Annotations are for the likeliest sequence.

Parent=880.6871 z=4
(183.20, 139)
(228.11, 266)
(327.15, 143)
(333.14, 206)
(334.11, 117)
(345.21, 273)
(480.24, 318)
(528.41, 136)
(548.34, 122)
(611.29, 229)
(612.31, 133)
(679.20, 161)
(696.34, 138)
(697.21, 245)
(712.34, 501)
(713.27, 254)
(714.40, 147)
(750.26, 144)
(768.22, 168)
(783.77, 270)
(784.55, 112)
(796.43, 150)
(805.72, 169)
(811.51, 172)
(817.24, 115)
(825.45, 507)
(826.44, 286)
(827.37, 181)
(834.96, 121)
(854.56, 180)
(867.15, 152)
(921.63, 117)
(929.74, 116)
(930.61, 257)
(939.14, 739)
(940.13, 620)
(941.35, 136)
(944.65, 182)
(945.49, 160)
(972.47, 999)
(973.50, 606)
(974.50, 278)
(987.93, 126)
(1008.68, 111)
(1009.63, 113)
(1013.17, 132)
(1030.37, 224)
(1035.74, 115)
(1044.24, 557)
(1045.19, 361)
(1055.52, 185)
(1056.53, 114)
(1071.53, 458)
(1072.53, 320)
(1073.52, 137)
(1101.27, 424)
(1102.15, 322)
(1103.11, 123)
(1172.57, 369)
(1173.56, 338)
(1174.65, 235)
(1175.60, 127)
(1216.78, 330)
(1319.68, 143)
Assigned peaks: {"b(2)": 228.11, "b(3)": 327.15, "y(3)": 333.14, "y(4)": 480.24, "b(9)^2": 528.41, "y(5)": 611.29, "y(6)": 712.34, "y(6) isotope": 713.27, "y(7)": 825.45, "y(7) isotope": 826.44, "b(15)^2": 867.15, "b(17)^2": 939.14, "y(8)": 972.47, "y(8) isotope": 973.50, "b(18)^2": 987.93, "b(19)^2": 1044.24, "b(9)": 1055.52, "b(9) isotope": 1056.53, "y(9)": 1071.53, "y(9) isotope": 1072.53, "b(20)^2": 1101.27, "y(10)": 1172.57, "y(10) isotope": 1173.56, "y(11)": 1319.68}
Proposed peptide: LNVKNEELDAM[+15.9949]MKEASGPINFTVFLTMFGEK [toss-up, 50%]; else LNVKNEELDAMM[+15.9949]KEASGPINFTVFLTMFGEK [toss-up, 50%]
Source protein: Myosin regulatory light chain 11 (MYL11, Q96A32); Location: 60-90; Protein's organism: Homo sapiens

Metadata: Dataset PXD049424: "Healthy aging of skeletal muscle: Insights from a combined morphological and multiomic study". The sample was prepared from Homo sapiens. Experimental condition: material: skeletal muscle biopsy; clinical group: healthy (no neuromuscular disorder); extract: whole tissue protein lysate, tryptic digest. The digestion used trypsin. Note that the data were acquired on Orbitrap Fusion Lumos with HCD fragmentation. Fragment tolerance: 0.5 m/z.